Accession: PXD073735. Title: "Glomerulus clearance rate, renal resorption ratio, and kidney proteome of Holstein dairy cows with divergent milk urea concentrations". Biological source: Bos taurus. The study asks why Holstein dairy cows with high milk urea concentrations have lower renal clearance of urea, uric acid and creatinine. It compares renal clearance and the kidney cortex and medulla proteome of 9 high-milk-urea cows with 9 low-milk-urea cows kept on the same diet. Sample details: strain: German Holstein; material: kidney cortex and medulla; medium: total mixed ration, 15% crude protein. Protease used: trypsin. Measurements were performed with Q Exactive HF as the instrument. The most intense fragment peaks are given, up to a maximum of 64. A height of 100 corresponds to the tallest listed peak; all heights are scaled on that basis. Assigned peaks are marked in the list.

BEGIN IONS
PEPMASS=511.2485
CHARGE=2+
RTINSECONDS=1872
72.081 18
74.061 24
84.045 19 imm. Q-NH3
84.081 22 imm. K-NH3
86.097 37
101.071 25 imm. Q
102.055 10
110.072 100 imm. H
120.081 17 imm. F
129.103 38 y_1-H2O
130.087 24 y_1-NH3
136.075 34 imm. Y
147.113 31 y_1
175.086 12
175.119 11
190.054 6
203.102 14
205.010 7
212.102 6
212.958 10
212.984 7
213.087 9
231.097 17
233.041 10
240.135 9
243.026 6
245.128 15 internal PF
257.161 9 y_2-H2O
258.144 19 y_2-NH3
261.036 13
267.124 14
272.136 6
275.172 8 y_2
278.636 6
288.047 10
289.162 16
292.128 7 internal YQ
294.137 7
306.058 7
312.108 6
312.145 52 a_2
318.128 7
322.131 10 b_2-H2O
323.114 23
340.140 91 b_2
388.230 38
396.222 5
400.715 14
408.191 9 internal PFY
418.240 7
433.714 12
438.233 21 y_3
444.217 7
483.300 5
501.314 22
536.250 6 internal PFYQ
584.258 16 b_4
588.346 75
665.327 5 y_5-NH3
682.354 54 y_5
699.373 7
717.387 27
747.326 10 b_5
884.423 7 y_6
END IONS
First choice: HW[Oxidation]PFYQK, probability 0.90
Formula: C51H64N12O11
Calculated mass: 1020.4818 Da
Precursor error: +0.7 ppm
Intensity explained: 54%